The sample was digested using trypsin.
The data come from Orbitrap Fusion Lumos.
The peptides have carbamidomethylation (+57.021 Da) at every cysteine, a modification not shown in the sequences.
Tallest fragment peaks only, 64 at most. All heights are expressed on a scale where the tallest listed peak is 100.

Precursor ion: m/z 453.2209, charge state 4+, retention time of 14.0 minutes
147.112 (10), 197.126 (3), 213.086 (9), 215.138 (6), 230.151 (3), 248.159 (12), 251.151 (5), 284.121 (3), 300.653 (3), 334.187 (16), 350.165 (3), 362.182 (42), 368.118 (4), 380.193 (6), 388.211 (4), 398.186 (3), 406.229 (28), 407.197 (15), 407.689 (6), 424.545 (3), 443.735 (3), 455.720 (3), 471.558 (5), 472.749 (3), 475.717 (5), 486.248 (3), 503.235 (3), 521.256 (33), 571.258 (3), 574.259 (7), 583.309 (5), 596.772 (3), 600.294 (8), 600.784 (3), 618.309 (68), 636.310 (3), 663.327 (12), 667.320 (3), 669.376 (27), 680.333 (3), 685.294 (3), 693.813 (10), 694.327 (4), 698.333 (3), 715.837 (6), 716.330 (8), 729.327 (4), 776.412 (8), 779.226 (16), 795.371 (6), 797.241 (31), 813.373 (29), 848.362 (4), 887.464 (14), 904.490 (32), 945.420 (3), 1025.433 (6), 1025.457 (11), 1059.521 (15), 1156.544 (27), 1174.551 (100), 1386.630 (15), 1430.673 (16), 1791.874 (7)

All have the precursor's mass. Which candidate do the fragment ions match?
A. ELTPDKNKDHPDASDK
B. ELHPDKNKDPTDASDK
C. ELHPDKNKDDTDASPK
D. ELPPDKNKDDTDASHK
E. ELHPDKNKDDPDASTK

E, sequence ELHPDKNKDDPDASTK. Matched b and y ions per candidate: 2 for A, 6 for B, 9 for C, 1 for D and 11 for E.

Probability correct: 99%
Marked peaks:
1174.551 b10-H2O
618.309 y6
362.182 b3-H2O
521.256 y5
406.229 y4
1430.673 y13
1059.521 b9-H2O
1386.630 b12-H2O
248.159 y2
147.112 y1
693.813 b12-H2O++
213.086 internal-PD
600.294 y6-H2O
574.259 b5-H2O
380.193 b3
715.837 y13++
215.138 a2
251.151 internal-LH
848.362 y8
729.327 b13-H2O++
300.653 y6-H2O++
472.749 b8-H2O++
667.320 y12++
636.310 b11-H2O++
230.151 y2-H2O
398.186 b10+++